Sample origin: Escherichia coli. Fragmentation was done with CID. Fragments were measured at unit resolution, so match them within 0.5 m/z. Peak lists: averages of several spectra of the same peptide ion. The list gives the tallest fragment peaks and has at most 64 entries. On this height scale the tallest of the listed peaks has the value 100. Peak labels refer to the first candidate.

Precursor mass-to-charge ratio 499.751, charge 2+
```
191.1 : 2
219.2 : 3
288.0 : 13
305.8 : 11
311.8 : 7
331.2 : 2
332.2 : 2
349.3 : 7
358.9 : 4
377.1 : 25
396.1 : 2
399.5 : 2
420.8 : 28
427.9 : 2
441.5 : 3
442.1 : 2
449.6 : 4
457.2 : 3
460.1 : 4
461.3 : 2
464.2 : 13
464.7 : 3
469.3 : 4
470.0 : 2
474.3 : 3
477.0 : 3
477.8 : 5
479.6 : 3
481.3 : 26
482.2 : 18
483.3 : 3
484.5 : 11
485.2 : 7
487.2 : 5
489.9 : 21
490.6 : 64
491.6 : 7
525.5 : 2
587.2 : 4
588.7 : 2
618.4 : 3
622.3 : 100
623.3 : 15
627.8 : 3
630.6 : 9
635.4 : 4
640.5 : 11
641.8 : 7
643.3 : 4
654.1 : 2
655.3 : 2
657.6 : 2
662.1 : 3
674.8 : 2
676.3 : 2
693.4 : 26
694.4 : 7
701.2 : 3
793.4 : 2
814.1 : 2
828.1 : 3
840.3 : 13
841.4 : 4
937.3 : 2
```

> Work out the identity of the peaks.
622.3	y5
693.4	y6 +A
840.3	y7 +F
420.8	y7 2+
464.2	y8 2+ +S
305.8	b3 +ASF
377.1	b4 +A
474.3	b5 +P
288.0	b3-H2O
490.6	p-H2O 2+
623.3	y5 iso1
694.4	y6 iso1
841.4	y7 iso1

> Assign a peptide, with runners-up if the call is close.
ASFAPYNTK
ID confidence: confident, 99%
Alternatives: -

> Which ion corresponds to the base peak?
That's y5 at m/z 622.3, in other words the last 5 residues (PYNTK), charge 1+.

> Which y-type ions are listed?
y5, y6, y7 and y8.

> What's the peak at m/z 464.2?
The ion y8 2+ gives the peak at m/z 464.2; it corresponds to the last 8 residues (SFAPYNTK), charge 2+.

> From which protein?
Cysteine desulfurase CsdA (csdA, Q46925), residues 374 to 382.